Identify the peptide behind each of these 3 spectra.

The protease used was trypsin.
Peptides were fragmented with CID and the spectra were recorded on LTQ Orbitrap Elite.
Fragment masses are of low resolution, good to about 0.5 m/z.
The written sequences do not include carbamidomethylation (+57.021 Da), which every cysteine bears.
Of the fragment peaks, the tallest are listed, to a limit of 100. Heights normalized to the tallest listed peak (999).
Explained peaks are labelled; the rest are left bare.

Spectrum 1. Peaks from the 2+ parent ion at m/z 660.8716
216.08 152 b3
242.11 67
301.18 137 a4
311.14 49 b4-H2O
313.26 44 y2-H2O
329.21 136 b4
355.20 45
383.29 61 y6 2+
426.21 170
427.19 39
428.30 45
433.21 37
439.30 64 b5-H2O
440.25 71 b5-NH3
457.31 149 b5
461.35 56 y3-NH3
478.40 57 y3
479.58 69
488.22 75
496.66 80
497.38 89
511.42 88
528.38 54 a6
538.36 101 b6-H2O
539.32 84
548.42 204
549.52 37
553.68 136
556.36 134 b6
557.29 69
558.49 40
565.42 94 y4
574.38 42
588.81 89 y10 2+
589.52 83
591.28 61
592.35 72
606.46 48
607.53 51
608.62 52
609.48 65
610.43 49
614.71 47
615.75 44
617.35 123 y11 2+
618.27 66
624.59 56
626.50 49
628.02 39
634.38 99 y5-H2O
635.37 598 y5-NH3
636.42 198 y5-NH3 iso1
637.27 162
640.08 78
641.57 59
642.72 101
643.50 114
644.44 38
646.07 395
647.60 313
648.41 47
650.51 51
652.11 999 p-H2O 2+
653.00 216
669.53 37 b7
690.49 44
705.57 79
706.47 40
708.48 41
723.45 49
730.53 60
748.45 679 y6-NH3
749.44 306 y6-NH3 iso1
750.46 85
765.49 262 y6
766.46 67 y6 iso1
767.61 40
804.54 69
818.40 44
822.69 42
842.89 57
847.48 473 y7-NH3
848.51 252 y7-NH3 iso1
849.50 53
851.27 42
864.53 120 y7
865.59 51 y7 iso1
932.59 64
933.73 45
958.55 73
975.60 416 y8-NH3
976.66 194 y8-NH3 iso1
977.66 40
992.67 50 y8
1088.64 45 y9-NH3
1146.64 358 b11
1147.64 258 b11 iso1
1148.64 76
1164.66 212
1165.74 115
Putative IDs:
* SGAIQVLSSFRR	99%
Modified residues: none
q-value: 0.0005
Source protein: Methylcytosine dioxygenase TET2 (TET2, Q6N021)

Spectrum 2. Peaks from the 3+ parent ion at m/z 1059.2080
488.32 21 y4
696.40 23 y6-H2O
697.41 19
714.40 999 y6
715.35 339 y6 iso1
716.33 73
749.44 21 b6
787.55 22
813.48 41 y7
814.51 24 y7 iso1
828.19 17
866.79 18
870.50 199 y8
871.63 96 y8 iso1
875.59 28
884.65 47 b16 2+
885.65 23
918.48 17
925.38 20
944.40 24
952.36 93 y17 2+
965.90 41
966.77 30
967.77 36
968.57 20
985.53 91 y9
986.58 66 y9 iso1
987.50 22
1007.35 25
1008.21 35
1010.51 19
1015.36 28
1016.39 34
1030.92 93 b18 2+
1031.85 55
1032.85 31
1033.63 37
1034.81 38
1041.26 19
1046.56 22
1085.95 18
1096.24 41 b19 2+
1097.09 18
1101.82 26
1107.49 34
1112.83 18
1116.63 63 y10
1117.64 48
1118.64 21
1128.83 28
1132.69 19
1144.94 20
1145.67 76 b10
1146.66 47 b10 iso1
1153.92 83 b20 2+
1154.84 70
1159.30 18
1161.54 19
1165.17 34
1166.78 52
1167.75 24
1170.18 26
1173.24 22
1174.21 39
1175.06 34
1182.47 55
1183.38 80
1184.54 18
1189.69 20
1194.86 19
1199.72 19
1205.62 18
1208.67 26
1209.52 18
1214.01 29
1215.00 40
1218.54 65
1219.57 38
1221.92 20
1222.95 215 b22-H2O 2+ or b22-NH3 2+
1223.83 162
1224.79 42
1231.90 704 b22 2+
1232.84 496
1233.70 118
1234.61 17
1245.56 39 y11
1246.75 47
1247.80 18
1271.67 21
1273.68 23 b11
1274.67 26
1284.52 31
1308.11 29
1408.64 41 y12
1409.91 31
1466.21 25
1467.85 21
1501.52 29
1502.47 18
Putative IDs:
* GNVEYWVALIQPGKVLYEMDGVPEELAR	99%
Modified residues: none
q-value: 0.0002

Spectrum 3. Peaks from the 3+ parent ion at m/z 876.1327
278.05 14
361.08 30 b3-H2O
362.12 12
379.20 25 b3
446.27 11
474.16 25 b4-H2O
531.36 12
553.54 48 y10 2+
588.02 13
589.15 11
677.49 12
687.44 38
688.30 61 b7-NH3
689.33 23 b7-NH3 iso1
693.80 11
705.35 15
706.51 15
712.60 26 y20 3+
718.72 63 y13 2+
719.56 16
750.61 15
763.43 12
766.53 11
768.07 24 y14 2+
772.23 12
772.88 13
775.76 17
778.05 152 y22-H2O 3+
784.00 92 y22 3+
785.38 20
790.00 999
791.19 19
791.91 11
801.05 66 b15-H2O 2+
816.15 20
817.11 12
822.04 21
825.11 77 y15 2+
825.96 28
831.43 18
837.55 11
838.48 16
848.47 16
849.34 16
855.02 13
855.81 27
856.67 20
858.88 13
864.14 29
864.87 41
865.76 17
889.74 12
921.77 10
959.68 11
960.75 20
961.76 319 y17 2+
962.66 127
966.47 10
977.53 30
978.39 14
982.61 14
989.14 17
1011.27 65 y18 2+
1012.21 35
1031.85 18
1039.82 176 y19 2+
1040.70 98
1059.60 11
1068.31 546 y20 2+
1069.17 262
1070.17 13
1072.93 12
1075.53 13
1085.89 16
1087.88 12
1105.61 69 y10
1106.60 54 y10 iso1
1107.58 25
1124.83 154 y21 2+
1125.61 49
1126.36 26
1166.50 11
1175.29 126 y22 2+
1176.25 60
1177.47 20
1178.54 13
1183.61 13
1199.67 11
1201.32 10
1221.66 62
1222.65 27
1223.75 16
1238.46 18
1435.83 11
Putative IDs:
* YNTLGGVCLNVGCIPSK(+42.01)ALLHVAK	99%
Modified residues: acetylation on K17
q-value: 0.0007